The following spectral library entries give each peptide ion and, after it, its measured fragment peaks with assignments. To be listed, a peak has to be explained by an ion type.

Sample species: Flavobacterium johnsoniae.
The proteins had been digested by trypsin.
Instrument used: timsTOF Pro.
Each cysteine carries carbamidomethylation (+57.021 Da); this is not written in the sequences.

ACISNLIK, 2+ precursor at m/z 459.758
830.454; 62 y(7)-NH3
687.441; 727 y(6)
574.354; 999 y(5)
557.319; 187 y(5)-NH3
487.318; 322 y(4)
315.165; 195 int ISN
260.193; 153 y(2)
232.074; 223 b(2)
Probability: 0.95